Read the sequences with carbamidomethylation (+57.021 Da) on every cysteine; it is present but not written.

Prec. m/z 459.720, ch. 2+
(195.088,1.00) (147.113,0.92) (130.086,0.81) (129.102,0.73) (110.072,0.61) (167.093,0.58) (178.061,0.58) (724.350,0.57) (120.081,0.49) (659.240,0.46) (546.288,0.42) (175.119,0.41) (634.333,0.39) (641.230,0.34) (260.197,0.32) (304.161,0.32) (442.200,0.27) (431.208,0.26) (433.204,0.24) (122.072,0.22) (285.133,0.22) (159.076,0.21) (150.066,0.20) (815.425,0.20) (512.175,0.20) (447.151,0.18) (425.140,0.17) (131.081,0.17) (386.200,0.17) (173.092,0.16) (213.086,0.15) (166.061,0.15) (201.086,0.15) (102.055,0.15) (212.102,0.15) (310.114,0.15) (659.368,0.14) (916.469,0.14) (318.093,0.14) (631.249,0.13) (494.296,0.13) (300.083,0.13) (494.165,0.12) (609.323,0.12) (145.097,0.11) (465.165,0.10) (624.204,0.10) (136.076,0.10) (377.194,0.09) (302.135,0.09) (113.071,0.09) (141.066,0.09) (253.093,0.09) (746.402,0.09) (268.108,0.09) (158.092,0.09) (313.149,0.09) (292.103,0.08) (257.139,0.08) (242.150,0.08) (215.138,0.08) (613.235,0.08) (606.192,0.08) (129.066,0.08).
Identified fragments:
  195.088 b2
  147.113 y1
  130.086 y1-NH3
  129.102 y1-H2O
  110.072 Imm-H
  167.093 a2
  724.350 y6
  120.081 Imm-F
  659.240 b6
  641.230 b6-H2O
  260.197 y2
  431.208 y7++
  512.175 b5
  425.140 b4
  310.114 b3
  318.093 DDS internal
  631.249 a6
  494.296 y4
  300.083 DDS-H2O internal
  494.165 b5-H2O
  609.323 y5
  253.093 HD internal
  292.103 b3-H2O
Assignment: GHDDSFLK
Estimated confidence: 99%
Modifications: none
Molecular formula: C40H59N11O14
Monoisotopic mass: 917.4243 Da
Organism: Homo sapiens
Observed mass: 917.425 Da

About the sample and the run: The sample was sourced from Homo sapiens. The peptides come from proteins digested with trypsin. The peptide ions were fragmented by HCD; the mass spectrometer was Q Exactive Plus.